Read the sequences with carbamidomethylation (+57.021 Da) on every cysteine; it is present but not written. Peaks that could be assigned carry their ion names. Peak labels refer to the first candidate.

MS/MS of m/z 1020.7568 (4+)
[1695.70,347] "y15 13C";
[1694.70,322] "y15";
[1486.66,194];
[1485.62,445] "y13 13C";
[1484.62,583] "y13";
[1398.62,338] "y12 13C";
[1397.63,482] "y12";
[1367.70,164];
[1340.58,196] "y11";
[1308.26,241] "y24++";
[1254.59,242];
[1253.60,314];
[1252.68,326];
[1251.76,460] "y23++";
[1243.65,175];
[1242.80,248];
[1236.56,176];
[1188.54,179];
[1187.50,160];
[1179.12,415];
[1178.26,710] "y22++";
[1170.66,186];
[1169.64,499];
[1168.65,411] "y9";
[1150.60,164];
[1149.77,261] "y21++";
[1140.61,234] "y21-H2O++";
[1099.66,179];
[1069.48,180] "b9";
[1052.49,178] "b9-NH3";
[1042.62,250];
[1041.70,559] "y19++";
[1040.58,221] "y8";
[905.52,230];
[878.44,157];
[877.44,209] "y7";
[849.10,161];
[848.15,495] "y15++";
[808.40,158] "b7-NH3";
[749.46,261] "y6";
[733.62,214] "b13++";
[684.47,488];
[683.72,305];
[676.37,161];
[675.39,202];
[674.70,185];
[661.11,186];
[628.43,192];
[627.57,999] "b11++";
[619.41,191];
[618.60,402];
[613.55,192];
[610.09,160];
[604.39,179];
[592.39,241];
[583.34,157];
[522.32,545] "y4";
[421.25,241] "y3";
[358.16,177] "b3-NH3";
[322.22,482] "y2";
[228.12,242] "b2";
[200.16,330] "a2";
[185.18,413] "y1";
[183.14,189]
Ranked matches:
  QVFAENK[Label:13C(6)15N(2)]DEIALVLFGTDGTDNPLSGGDQYQNITVHR[Label:13C(6)15N(4)], 99%
PTMs: a heavy SILAC label on K7 and a heavy SILAC label on R37; Elemental formula: C165[13C]12H273N43[15N]6O61; Monoisotopic mass: 4078.9991 Da; Error: -0.3 ppm; Matched intensity: 58%; Cleavages seen: 20 of 36; Neutral mass: 4078.998 Da; Order not shown by the fragments: Q1-V2, F3-E9, I10-A11, L12-V13, T17-D18, G19-N22, P23-L24, G27-D28, N32-I33

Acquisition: The sample was taken from Homo sapiens. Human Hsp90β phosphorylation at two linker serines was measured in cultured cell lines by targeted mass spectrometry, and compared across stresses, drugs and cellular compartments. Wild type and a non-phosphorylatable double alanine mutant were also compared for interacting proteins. Data acquired on Orbitrap Fusion. Expect fragment mass errors of up to 0.5 m/z.